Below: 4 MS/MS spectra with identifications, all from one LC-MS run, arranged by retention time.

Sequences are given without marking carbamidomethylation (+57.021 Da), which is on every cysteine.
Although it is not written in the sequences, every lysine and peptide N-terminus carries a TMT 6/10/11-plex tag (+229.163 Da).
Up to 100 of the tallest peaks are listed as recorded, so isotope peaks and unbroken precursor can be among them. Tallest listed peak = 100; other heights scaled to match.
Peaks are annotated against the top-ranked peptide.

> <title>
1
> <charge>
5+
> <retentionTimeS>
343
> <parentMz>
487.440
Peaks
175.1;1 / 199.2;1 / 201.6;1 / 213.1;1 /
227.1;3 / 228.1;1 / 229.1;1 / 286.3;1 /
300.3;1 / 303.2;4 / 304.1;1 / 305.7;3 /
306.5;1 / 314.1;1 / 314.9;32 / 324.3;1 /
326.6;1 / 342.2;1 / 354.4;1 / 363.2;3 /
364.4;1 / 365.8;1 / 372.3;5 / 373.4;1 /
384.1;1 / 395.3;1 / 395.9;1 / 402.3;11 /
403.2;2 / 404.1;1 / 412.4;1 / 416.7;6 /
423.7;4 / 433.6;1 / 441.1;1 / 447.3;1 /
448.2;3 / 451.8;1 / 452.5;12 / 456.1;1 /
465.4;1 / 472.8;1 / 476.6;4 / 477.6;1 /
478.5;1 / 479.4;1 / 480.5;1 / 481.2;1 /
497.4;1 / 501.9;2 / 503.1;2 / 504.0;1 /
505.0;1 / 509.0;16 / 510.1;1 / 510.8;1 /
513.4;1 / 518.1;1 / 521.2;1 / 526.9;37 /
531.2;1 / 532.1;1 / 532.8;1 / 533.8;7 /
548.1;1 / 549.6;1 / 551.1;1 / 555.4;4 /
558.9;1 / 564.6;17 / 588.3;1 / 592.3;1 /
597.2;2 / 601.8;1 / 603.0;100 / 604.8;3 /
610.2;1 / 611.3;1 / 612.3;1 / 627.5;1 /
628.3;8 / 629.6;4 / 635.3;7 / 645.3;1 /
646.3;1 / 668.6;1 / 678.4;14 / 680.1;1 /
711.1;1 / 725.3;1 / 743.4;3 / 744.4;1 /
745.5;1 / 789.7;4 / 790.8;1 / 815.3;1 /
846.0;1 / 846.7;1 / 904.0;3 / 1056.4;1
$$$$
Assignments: {"303.2": "y2+ +QR", "402.3": "y3+ +V", "314.9": "y5++ +PE", "743.4": "y6+ +D", "372.3": "y6++", "509.0": "y13+++", "789.7": "b12++", "526.9": "b12+++", "564.6": "b13+++ +I", "603.0": "b14+++ +D", "678.4": "b16+++ +PE", "628.3": "y5+ or b9++", "403.2": "y3+ iso1", "744.4": "y6+ iso1"}
Top hit: NHAVVCQGCHNAIDPEVQR (confidence 90%)
Chemical formula: C97[13C]4H162N33[15N]O32S2
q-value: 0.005
Stretches of unproven order: N1-C6, Q7-A12, P15-E16, Q18-R19

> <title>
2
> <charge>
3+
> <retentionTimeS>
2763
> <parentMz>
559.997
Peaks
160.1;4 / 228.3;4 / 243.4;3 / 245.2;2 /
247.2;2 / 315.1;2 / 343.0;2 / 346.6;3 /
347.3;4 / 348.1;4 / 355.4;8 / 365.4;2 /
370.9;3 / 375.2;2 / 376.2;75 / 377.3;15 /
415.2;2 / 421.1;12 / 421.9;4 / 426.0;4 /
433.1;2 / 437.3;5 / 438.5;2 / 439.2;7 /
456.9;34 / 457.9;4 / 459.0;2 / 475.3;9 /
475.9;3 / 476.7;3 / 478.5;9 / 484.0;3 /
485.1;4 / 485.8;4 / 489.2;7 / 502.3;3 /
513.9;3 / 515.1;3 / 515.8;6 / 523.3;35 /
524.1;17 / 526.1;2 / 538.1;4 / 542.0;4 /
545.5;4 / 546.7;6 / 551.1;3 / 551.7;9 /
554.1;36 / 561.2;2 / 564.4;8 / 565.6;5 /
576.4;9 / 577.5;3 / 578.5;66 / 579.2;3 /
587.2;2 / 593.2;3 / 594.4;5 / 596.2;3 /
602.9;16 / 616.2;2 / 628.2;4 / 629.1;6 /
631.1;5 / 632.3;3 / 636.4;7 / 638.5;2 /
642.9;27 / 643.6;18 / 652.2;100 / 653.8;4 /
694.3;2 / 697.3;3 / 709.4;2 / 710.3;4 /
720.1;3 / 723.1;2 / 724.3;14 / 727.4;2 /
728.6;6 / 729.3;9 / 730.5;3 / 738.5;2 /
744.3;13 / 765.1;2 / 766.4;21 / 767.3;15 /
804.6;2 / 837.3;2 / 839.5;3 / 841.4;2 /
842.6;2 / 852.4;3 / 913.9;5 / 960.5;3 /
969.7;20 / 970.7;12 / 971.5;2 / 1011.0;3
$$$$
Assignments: {"376.2": "y1+ +K", "523.3": "y2+ +F", "709.4": "y3+ +W", "766.4": "y4+ +G", "841.4": "b6+", "421.1": "b6++", "456.9": "b7++ +A", "969.7": "b8+ +G", "578.5": "b9++ +W", "652.2": "b10++ +F", "642.9": "b10-H2O++", "377.3": "y1+ iso1", "970.7": "b8+ iso1"}
Top hit: DQVGVLAGWFK (confidence 99%)
Chemical formula: C74[13C]8H126N16[15N]2O19
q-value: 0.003
Stretches of unproven order: D1-L6

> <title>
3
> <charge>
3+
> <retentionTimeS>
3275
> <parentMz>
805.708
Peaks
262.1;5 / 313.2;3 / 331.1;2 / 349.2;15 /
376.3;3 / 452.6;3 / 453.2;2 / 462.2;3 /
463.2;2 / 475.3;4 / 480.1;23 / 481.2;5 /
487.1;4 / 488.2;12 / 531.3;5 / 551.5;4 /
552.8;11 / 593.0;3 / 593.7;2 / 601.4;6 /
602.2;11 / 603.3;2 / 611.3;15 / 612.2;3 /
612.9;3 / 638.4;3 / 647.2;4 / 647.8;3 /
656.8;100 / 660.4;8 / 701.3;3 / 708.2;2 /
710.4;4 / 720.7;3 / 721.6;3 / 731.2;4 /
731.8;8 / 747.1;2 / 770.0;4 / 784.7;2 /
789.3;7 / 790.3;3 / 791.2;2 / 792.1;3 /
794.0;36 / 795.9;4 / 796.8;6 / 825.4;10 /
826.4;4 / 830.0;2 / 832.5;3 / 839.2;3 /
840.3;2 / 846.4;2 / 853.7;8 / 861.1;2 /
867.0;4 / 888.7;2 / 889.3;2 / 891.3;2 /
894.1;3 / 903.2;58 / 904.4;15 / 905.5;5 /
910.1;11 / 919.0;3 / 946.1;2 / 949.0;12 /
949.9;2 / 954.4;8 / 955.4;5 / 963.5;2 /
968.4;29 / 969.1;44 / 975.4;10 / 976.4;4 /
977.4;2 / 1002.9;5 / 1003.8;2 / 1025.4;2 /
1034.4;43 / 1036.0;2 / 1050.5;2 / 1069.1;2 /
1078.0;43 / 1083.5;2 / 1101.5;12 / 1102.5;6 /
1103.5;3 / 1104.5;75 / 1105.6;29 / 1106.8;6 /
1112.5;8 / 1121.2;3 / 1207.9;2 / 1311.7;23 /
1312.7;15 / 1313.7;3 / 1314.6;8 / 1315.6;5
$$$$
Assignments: {"262.1": "y2+ +SR", "349.2": "y3+ +S", "480.1": "y4+ +M", "611.3": "y5+ +M", "710.4": "y6+ +V", "825.4": "y7+ +D", "954.4": "y8+ +E", "1101.5": "y9+ +F", "1311.7": "y11+ +PI", "656.8": "y11++", "531.3": "b3+ +GLM", "660.4": "b4+ +E", "975.4": "b7+ +EDA", "488.2": "b7++", "1104.5": "b8+ +E", "552.8": "b8++", "601.4": "b9++ +P", "1314.6": "b10+ +I", "731.8": "b11++ +F", "795.9": "b12++ +E", "903.2": "b14++ +DV", "968.4": "b15++ +M", "1034.4": "b16++ +M", "1078.0": "b17++ +S", "462.2": "y4-H2O+", "481.2": "y4+ iso1", "612.2": "y5+ iso1", "826.4": "y7+ iso1", "955.4": "y8+ iso1", "976.4": "b7+ iso1", "1102.5": "y9+ iso1", "1105.6": "b8+ iso1", "1312.7": "y11+ iso1", "1315.6": "b10+ iso1"}
Top hit: GLMEEDAEPIFEDVMMSSR (confidence 99%)
Chemical formula: C99[13C]4H164N23[15N]O36S3
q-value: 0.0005
Stretches of unproven order: G1-M3, E5-A7, S18-R19

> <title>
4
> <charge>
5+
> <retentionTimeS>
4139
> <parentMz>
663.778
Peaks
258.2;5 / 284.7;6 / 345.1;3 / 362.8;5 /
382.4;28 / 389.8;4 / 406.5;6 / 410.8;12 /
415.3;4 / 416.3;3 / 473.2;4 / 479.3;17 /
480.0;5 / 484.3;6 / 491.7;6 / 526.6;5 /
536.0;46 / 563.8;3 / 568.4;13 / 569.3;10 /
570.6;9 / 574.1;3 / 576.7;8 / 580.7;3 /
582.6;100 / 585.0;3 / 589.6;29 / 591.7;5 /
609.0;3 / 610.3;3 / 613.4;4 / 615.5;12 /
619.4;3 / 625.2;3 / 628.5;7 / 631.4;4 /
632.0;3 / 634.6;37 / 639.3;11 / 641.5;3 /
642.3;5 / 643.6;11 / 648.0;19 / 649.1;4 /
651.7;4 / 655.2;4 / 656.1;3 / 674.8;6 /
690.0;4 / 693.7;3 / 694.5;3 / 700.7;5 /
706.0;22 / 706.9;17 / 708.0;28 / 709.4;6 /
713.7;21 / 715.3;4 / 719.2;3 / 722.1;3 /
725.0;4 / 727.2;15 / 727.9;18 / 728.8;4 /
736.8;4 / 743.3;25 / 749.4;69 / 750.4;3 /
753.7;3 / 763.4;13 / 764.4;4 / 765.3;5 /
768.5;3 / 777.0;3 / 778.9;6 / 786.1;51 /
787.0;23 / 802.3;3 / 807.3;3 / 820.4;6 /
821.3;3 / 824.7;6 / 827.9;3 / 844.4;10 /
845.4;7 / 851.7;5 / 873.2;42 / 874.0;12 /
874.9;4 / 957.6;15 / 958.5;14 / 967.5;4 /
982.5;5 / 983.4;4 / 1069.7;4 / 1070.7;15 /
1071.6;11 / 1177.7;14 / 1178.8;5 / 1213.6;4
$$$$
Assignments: {"763.4": "y7+", "820.4": "y8+ +G", "410.8": "y8++", "967.5": "y9+ +F", "1177.7": "y11+ +PL", "589.6": "y11++", "873.2": "y14++ +PLK", "582.6": "y14+++", "615.5": "y15+++ +V", "634.6": "y16+++ +G", "749.4": "y19+++ +QES", "715.3": "b4+", "844.4": "b5+ +E", "957.6": "b6+ +L", "479.3": "b6++", "1070.7": "b7+ +I", "536.0": "b7++", "708.0": "b10++ +QES", "786.1": "b12++ +GV", "382.4": "y7++ or b2-H2O+", "764.4": "y7+ iso1", "821.3": "y8+ iso1", "845.4": "b5+ iso1", "1071.6": "b7+ iso1", "1178.8": "y11+ iso1"}
Top hit: IGEWELIQESGVPLKPLFGPGYTGIR (confidence 99%)
Chemical formula: C150[13C]8H246N34[15N]2O41
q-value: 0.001
Stretches of unproven order: I1-W4, Q8-S10, P13-K15, P16-L17, P20-R26

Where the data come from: The sample was obtained from Homo sapiens. Lysates reduced (TCEP), alkylated (iodoacetamide), SP3 on-bead Lys-C/trypsin digestion, TMT labelling, pooling, high-pH reversed-phase fractionation into 24 fractions; LC-MS/MS with FAIMS on Orbitrap Fusion. Digestion enzyme: trypsin. Recorded with CID fragmentation (instrument: Orbitrap Fusion). Low-resolution MS/MS; allow 0.5 m/z on fragment masses.